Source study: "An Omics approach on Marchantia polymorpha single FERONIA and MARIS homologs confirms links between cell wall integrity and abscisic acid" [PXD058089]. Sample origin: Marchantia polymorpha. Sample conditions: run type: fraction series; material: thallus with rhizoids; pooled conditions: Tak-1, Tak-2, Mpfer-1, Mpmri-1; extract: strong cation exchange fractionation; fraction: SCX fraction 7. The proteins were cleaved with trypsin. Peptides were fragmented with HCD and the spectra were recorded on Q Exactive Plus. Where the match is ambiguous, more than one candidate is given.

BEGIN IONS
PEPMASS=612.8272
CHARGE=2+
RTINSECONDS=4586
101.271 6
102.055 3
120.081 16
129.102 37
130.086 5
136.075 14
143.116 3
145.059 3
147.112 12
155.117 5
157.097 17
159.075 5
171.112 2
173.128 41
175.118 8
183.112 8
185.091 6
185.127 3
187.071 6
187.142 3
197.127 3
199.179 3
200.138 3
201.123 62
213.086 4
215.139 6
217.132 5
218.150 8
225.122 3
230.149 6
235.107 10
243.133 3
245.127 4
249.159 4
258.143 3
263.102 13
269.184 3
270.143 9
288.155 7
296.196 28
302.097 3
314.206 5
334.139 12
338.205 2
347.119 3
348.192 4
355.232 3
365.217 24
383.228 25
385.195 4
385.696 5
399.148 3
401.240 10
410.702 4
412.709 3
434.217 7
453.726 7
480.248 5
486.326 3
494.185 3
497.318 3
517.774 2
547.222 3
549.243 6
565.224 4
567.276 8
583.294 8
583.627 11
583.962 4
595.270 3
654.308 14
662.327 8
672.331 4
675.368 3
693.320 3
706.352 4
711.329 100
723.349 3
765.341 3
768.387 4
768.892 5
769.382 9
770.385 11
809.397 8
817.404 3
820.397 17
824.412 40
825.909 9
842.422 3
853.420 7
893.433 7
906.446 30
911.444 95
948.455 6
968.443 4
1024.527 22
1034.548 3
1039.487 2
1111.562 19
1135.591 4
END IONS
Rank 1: LSISLGSSDFAK
Probability correct: 0.99
Elemental formula: C54H89N13O19
Calculated monoisotopic mass: 1223.6398 Da
Intensity explained: 66%
Bonds covered: 11 of 11
Neutral mass: 1223.640 Da
Order not shown by the fragments: none
Peak assignments:
120.081 → F immonium
129.102 → y1-H2O
130.086 → y1-NH3
143.116 → internal LG-CO
145.059 → internal GS
147.112 → y1
171.112 → internal LG
173.128 → a2
183.112 → b2-H2O
200.138 → y2-H2O
201.123 → b2
218.150 → y2
235.107 → internal DF-CO
258.143 → internal SLG
263.102 → internal DF
270.143 → internal SIS-H2O
288.155 → internal SIS
296.196 → b3-H2O
314.206 → b3
334.139 → internal DFA
347.119 → internal GSSD
348.192 → y3-NH3
365.217 → y3
383.228 → b4-H2O
401.240 → b4
412.709 → y8++
480.248 → y4
567.276 → y5
654.308 → y6
693.320 → y7-H2O
711.329 → y7
824.412 → y8
842.422 → b9-H2O
893.433 → y9-H2O
911.444 → y9
1024.527 → y10
1111.562 → y11